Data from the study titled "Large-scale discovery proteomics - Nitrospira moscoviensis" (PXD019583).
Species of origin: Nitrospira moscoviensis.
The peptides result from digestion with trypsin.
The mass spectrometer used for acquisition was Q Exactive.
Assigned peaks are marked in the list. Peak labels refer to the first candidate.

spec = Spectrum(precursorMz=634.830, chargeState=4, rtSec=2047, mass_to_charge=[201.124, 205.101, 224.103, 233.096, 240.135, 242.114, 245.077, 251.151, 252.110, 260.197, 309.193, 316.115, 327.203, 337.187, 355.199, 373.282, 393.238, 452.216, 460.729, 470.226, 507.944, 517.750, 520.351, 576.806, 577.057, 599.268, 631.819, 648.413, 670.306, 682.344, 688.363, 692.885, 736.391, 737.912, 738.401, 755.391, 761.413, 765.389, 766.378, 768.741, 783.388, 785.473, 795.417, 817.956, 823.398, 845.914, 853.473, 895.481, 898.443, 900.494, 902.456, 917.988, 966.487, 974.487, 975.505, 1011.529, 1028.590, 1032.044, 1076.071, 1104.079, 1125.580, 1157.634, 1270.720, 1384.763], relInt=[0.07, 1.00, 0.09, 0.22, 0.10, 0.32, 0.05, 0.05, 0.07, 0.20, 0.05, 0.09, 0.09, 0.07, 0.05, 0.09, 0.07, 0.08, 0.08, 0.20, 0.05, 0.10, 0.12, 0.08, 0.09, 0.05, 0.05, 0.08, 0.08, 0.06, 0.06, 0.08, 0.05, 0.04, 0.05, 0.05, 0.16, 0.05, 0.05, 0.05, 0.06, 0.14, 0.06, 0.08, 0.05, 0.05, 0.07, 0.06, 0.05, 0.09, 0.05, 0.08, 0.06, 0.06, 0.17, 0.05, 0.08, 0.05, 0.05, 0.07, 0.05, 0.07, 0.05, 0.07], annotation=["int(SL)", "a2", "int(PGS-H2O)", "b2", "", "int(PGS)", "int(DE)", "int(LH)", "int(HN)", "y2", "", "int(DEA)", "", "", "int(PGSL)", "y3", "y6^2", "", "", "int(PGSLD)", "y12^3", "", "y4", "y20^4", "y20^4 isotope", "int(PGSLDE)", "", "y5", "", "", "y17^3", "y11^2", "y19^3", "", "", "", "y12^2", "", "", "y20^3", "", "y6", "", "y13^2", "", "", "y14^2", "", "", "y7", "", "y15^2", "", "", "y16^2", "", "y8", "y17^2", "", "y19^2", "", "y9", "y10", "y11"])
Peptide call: TMPGSLDEALHNLEKDHQFLLK 99%
Mods: none
Theoretical neutral mass: 2535.2792 Da
Intensity explained: 73%
Bonds covered: 18 of 21
Protein: Glutamine synthetase (glnA, A0A0K2G9R8)
Protein positions: 409-430
Neutral mass: 2535.291 Da